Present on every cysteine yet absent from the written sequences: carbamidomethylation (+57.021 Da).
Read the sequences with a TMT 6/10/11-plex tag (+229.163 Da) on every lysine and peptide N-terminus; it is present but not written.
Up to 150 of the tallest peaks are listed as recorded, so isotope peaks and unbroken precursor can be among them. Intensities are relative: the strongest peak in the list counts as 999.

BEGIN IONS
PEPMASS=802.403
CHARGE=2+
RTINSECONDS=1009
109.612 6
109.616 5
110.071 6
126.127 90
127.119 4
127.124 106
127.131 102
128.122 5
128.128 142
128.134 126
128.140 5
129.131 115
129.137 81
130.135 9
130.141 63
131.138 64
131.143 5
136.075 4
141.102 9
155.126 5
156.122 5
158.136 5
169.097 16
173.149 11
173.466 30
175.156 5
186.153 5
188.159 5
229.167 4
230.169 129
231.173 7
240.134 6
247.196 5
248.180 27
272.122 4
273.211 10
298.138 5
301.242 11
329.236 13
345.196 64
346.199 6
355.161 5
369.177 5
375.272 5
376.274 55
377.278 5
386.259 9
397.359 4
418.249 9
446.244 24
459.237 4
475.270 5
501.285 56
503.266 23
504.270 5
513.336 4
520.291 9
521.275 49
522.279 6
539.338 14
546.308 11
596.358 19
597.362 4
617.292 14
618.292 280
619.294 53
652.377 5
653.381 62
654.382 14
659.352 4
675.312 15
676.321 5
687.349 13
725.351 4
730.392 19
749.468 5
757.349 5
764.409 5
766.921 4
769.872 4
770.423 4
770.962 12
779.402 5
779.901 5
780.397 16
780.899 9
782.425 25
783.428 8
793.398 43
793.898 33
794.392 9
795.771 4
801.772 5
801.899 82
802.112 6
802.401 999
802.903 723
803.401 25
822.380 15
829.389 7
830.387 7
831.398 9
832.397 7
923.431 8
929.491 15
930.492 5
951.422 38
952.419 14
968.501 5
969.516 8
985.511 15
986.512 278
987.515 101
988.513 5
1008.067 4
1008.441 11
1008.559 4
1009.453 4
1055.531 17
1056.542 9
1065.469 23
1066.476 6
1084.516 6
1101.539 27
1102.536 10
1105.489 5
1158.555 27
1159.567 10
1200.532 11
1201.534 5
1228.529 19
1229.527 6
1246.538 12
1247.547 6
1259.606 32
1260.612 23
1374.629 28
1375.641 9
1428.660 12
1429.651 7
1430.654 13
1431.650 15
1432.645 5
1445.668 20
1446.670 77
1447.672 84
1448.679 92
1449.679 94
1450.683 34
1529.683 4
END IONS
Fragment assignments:
ion	m/z
y1 +K	376.274
y2 +Y	539.338
y3 +G	596.358
y4 +G	653.381
y5 +E	782.425
y6 +F	929.491
y7 +G	986.512
y8 +N(deam)	1101.539
y9 +G	1158.555
y10 +T	1259.606
b1 +D	345.196
b2 +T	446.244
b3 +G	503.266
b4 +N(deam)	618.292
b5 +G	675.312
b6 +F	822.380
b7 +E	951.422
b8 +G	1008.441
b9 +G	1065.469
b10 +Y	1228.529
y5-H2O	764.409
y7-H2O	968.501
y8-NH3	1084.516
a2	418.249
a3	475.270
a6	794.392
a7	923.431
a10	1200.532
precursor-H2O++	793.398
precursor++	802.401
imm Y	136.075
tag ion	230.169
tag reporter	126.127
tag reporter	127.119
tag reporter	127.124
tag reporter	127.131
tag reporter	128.122
tag reporter	128.128
tag reporter	128.134
tag reporter	128.140
tag reporter	129.131
tag reporter	129.137
tag reporter	130.135
tag reporter	130.141
tag reporter	131.138
tag reporter	131.143
tag ion M+1	231.173
b1 M+1	346.199
y1 M+1	377.278
b3 M+1	504.270
y3 M+1	597.362
b4 M+1	619.294
y4 M+1	654.382
b5 M+1	676.321
y5 M+1	783.428
precursor-H2O++ M+1	793.898
precursor++ M+1	802.903
precursor++ M+2	803.401
y6 M+1	930.492
b7 M+1	952.419
y7 M+1	987.515
y7 M+2	988.513
b8 M+1	1009.453
b9 M+1	1066.476
y8 M+1	1102.536
y9 M+1	1159.567
a10 M+1	1201.534
b10 M+1	1229.527
y10 M+1	1260.612
Putative peptide: DTGN(deam)GFEGGYK [near certain, 99%]
Mods: deamidation on N4
Chemical formula: C65[13C]8H108N14[15N]2O24
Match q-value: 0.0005
Source protein: Meiotically up-regulated protein Msb1/Mug8 domain-containing protein (CTHT_0057410, G0SCJ0)
Species: Chaetomium thermophilum
Order taken from the database: none

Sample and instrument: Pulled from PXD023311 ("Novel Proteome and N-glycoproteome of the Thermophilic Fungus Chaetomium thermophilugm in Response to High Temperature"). Sample from Thermochaetoides thermophila. The sample: strain: CGMCC 3.17990; material: mycelium; medium: CCM medium; time: 3 days growth; temperature: 30, 50 and 55 °C mixed in one TMT set; fraction: 4. Protease used: trypsin. The instrument was Q Exactive Plus, and the fragmentation method was HCD.